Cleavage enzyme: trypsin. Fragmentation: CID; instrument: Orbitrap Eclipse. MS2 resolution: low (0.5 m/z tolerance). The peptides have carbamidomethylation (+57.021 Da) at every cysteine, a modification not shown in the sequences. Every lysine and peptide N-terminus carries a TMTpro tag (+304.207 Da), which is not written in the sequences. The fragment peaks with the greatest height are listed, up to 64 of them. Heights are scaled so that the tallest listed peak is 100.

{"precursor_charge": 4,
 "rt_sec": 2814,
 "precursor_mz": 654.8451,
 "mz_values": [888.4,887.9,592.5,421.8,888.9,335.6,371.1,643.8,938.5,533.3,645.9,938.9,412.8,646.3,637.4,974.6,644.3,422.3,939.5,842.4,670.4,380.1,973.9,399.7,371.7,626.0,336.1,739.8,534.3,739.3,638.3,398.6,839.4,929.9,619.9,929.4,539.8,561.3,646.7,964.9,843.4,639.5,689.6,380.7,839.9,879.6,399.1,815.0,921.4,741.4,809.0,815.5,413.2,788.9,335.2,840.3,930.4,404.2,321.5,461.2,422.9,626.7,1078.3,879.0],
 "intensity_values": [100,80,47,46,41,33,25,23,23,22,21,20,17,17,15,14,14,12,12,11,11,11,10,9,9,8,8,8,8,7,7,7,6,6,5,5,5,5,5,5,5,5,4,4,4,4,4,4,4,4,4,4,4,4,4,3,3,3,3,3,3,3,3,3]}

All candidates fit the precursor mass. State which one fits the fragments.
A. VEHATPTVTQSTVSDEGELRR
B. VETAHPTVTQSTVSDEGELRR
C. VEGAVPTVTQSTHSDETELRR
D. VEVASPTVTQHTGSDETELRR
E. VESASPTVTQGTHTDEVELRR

Candidate A, VEHATPTVTQSTVSDEGELRR. The number of matched b and y ions is 21 for A, 15 for B, 6 for C, 6 for D and 4 for E.

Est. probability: 99%
Peak assignments:
m/z 380.1: y6++
m/z 739.3: y13++
m/z 788.9: y14++
m/z 839.4: y15++
m/z 888.4: y16++
m/z 592.5: y16+++
m/z 938.5: y17++
m/z 626.0: y17+++
m/z 973.9: y18++
m/z 404.2: b1
m/z 533.3: b2
m/z 670.4: b3
m/z 335.6: b3++
m/z 842.4: b5
m/z 421.8: b5++
m/z 534.3: b2 13C
m/z 843.4: b5 13C